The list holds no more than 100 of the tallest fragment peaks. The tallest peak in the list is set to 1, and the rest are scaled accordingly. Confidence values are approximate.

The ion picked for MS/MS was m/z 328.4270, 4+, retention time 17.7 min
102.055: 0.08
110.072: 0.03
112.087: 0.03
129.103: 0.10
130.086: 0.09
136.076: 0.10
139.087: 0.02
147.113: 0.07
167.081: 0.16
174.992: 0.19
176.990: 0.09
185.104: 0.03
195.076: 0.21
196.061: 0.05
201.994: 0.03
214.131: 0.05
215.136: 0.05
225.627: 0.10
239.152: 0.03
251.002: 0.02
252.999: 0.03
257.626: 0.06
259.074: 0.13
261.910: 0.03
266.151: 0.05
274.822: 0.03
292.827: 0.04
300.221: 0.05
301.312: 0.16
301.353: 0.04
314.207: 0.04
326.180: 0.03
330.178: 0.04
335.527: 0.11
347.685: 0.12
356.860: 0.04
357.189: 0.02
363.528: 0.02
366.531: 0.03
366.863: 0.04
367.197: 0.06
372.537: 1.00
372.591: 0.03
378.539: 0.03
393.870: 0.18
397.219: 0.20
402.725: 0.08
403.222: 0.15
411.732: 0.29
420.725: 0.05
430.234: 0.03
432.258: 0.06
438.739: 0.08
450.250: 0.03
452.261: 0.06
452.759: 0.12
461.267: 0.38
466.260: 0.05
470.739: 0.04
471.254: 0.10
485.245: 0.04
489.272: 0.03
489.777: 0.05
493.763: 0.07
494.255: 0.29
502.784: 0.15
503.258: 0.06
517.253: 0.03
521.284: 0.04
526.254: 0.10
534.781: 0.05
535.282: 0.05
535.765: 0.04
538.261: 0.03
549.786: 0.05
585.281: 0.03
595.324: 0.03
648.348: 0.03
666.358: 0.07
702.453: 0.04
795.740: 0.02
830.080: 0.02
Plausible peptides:
#1 IEM(+15.99)VRAYREK	confident, 99%
Mods: oxidation on M3 | Monoisotopic mass: 1309.6813 Da | Mass error: -1.8 ppm | Matched intensity: 30% | Bond coverage: 7 of 9 | Source protein: 14-3-3 protein gamma (Ywhag, P61982) | Residues: 79-88 | Species: Mus musculus | Observed mass: 1309.679 Da | Residues whose order the peaks leave open: I1-E2, R8-E9
Fragment assignments: 147.113 -> y1 +K, 432.258 -> y3 +RE, 595.324 -> y4 +Y, 666.358 -> y5 +A, 411.732 -> y6^2 +R, 274.822 -> y6^3, 461.267 -> y7^2 +V, 534.781 -> y8^2 +M(+15.99), 356.860 -> y8^3, 129.103 -> y1-H2O, 130.086 -> y1-NH3, 648.348 -> y5-H2O, 402.725 -> y6-H2O^2, 403.222 -> y6-NH3^2, 452.261 -> y7-H2O^2, 452.759 -> y7-NH3^2, 502.784 -> y8-CH4SO^2, 215.136 -> a2, 102.055 -> imm. E, 112.087 -> imm. R-NH3, 136.076 -> imm. Y, 535.282 -> y8^2+i

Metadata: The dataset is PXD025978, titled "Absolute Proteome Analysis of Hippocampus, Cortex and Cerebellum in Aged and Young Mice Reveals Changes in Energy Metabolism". Sample from Mus musculus. The sample: strain: C57BL/10J; extract: SDS lysate, MED FASP LysC and trypsin digest. Digestion was done with trypsin. Peptides were fragmented with HCD and the spectra were recorded on Q Exactive HF.